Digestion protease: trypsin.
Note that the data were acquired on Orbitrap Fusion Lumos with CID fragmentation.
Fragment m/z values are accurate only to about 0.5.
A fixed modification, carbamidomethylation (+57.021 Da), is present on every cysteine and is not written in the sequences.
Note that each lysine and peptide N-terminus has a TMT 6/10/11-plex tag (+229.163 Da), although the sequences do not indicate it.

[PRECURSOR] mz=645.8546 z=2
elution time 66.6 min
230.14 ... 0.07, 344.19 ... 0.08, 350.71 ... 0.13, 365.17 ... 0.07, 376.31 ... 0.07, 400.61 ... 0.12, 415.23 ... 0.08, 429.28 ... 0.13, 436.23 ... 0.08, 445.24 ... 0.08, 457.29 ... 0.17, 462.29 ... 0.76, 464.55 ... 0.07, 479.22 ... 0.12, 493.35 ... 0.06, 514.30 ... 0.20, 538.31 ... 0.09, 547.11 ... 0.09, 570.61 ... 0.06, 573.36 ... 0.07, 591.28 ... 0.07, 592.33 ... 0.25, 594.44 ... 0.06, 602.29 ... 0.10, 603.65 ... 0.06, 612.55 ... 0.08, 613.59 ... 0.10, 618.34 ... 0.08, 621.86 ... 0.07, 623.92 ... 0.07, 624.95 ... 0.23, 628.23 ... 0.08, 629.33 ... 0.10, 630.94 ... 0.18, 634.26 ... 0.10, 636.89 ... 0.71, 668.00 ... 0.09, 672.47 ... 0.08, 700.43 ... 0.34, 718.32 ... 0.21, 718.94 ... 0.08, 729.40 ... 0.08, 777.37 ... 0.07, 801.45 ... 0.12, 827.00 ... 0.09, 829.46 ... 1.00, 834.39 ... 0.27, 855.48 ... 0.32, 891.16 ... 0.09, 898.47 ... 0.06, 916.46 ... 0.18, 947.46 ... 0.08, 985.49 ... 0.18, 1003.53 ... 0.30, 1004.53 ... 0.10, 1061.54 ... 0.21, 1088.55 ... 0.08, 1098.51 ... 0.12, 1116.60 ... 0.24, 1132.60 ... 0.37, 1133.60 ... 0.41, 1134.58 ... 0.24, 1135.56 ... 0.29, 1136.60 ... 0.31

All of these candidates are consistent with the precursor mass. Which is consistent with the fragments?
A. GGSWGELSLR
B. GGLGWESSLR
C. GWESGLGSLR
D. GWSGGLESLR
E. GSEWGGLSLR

The answer is B.

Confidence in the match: very strong
Assignments: 462.29 [y4+], 591.28 [y5+], 777.37 [y6+], 834.39 [y7+], 947.46 [y8+], 1004.53 [y9+], 344.19 [b2+], 457.29 [b3+], 514.30 [b4+], 700.43 [b5+], 829.46 [b6+], 916.46 [b7+], 1003.53 [b8+], 1116.60 [b9+], 445.24 [y4-NH3+], 573.36 [y5-H2O+], 898.47 [b7-H2O+], 985.49 [b8-H2O+], 1098.51 [b9-H2O+], 429.28 [a3+], 801.45 [a6+], 1088.55 [a9+], 636.89 [p-H2O++]